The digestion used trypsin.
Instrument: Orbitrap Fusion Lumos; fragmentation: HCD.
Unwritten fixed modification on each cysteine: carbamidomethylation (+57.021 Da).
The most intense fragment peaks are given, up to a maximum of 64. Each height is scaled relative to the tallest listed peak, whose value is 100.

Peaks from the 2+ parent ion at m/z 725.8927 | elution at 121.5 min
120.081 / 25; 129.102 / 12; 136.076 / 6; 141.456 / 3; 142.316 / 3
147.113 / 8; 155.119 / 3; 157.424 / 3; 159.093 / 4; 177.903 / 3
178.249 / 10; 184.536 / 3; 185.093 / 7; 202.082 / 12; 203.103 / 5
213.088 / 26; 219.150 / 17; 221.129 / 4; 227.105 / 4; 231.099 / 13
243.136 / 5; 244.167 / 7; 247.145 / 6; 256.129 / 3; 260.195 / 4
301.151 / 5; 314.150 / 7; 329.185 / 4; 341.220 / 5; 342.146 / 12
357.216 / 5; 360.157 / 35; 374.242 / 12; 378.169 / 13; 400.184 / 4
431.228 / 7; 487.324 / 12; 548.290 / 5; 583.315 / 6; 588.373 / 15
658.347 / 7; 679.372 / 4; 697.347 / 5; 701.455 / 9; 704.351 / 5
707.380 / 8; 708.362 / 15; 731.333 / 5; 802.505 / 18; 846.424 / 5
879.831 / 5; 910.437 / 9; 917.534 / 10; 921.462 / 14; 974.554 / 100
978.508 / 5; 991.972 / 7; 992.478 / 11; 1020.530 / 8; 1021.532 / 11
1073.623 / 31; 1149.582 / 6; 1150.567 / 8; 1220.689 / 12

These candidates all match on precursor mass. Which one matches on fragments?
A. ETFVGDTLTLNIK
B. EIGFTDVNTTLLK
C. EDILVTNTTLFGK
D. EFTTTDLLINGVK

Answer: A
b and y ion matches: 13 for A, 3 for B, 1 for C and 4 for D.

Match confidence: 99%
What each peak is:
974.554  y_9
360.157  b_3-H2O
1073.623  y_10
213.088  b_2-H2O
120.081  Imm-F
802.505  y_7
219.150  int. FV-CO
588.373  y_5
231.099  b_2
378.169  b_3
1220.689  y_11
487.324  y_4
129.102  y_1-H2O
374.242  y_3
917.534  y_8
701.455  y_6
147.113  y_1
247.145  int. FV
203.103  a_2
341.220  int. LNI
357.216  y_3-NH3
329.185  int. TLN
260.195  y_2